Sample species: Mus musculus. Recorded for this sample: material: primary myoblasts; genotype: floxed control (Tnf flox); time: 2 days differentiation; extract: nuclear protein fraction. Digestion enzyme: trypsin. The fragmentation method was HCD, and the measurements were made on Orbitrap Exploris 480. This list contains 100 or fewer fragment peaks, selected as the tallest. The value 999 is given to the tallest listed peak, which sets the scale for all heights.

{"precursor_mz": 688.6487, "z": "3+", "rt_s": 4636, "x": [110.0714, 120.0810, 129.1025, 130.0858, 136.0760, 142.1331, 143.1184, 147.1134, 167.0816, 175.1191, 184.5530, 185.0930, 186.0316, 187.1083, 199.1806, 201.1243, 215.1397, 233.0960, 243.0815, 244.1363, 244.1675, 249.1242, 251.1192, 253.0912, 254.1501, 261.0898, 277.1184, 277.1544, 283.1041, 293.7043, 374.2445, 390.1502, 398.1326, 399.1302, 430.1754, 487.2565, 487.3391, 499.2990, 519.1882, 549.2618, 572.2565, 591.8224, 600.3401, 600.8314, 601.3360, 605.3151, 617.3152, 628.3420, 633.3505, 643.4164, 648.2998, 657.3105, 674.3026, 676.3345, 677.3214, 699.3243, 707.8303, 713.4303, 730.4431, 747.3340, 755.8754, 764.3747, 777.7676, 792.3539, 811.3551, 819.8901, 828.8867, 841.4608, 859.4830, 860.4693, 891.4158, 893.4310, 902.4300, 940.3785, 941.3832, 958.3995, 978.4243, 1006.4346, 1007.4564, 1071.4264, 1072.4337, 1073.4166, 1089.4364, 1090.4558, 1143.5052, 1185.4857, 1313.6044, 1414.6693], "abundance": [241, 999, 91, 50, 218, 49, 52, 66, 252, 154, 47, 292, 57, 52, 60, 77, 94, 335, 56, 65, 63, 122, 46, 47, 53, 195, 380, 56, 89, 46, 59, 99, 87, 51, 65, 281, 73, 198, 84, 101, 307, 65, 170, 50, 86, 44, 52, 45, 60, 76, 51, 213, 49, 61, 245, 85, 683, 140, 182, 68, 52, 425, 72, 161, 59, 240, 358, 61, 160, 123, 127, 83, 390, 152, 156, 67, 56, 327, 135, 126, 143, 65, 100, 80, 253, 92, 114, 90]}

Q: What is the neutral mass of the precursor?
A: (m/z − 1.00728) × 3 = 2062.924 Da.

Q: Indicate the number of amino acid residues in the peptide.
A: Peptide length = 17 residues.

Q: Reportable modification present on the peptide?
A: None to report.

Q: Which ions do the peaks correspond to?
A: imm(H) 110.0714, imm(F) 120.0810, y1 175.1191, IT internal 215.1397, a2 233.0960, b2-H2O 243.0815, FE-CO internal 249.1242, b2 261.0898, FE internal 277.1184, b3-H2O 390.1502, b4-H2O 519.1882, y4 549.2618, y9²⁺ 572.2565, y11-H2O²⁺ 648.2998, y11²⁺ 657.3105, y5 677.3214, y12-NH3²⁺ 699.3243, y12²⁺ 707.8303, y13²⁺ 764.3747, y6 792.3539, y14-H2O²⁺ 819.8901, y14²⁺ 828.8867, y7 891.4158, y15-H2O²⁺ 893.4310, y15²⁺ 902.4300, y8 1006.4346, y9 1143.5052, y11 1313.6044, y12 1414.6693

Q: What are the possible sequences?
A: EMFEITGLHDVDQGWMR
Assignment confidence: 99%
Alternative assignments: none in contention

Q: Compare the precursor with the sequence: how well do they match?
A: Taking 688.6486 as the calculated m/z, the error equals +0.1 ppm.

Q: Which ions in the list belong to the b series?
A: b2.

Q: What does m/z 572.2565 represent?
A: What appears at m/z 572.2565 is y9²⁺, namely the last 9 residues (HDVDQGWMR), charge 2+.

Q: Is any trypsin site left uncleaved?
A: No, none.